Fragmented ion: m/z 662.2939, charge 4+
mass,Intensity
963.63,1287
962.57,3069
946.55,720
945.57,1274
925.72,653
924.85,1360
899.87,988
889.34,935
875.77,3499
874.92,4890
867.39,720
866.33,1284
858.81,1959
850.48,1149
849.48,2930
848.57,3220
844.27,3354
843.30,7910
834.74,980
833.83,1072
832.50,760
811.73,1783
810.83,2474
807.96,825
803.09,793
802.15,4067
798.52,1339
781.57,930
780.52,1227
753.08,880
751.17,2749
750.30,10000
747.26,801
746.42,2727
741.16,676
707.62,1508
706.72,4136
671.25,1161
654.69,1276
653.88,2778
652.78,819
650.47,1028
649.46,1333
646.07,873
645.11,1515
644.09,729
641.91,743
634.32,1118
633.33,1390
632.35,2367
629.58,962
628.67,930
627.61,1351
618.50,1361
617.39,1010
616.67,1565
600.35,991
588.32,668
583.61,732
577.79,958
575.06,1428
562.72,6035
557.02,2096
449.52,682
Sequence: NEM(+15.99)DDDLLWSASDDLGHGFHTVR
ID confidence: fairly confident, 90%
Molecular formula: C112H164N32O41S
Calculated monoisotopic mass: 2645.1452 Da
Intensity explained: 26%
Bond coverage: 5 of 22
Protein match: Ricin B lectin domain-containing protein (SELMODRAFT_440692, D8RDR5)
Location: 106-128
Neutral mass: 2645.146 Da
Residues the ladder does not order: N1-L8, D13-R23
Marked peaks: 750.30 [y(14)^2+], 843.30 [y(15)^2+], 706.72 [y(13)^2+], 962.57 [b(8)], 653.88 [b(11)^2+], 627.61 [y(11)^2+], 963.63 [b(8) iso1]

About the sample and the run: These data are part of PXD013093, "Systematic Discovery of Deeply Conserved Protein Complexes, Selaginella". Sampled organism(s): Selaginella moellendorffii. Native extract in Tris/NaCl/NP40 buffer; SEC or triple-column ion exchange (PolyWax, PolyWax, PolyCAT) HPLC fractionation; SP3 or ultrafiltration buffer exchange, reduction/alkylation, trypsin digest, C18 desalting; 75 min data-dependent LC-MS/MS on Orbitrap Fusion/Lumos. The sample: run type: fraction series; material: green tissue; extract: native protein extract, size exclusion chromatography; fraction: SEC fraction 04. Enzyme used for proteolysis: trypsin. Recorded on Orbitrap Fusion Lumos. Expect fragment mass errors of up to 0.5 m/z.